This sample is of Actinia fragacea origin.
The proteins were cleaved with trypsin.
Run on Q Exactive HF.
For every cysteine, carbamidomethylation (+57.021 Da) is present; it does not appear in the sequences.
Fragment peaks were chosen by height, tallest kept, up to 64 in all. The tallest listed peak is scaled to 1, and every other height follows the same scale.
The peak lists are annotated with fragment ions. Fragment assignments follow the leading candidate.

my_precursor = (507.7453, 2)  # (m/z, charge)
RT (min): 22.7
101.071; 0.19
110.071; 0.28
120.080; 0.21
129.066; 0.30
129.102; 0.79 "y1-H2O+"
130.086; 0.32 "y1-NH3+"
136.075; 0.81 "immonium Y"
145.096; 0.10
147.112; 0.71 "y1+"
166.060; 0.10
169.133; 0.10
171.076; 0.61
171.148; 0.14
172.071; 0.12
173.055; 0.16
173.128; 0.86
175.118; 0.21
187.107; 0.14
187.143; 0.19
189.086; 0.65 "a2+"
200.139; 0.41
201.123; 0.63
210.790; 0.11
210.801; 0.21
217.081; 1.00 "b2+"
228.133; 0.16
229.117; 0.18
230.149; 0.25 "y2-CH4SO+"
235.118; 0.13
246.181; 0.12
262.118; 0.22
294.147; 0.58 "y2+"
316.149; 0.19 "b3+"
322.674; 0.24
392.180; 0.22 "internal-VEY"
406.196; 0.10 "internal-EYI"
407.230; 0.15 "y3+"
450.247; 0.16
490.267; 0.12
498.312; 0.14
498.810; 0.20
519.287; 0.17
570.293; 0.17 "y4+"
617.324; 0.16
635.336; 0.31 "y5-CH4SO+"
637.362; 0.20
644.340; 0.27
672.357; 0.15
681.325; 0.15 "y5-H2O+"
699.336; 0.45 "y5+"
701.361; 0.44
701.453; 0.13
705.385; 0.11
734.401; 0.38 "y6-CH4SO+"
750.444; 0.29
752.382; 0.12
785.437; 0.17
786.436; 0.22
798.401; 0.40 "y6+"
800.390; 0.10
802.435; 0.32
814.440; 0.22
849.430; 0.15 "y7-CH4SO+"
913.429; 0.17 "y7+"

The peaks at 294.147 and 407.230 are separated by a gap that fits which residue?
The spacing comes out at 113.083. That corresponds to leucine or isoleucine (L/I), residue mass 113.084.

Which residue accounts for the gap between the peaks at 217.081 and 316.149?
Spacing 99.068 -> valine (V), residue mass 99.068.

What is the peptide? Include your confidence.
TDVEYIM(ox)K
Estimated confidence: very strong
Lower-ranked matches: none in contention

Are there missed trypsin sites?
No missed cleavages.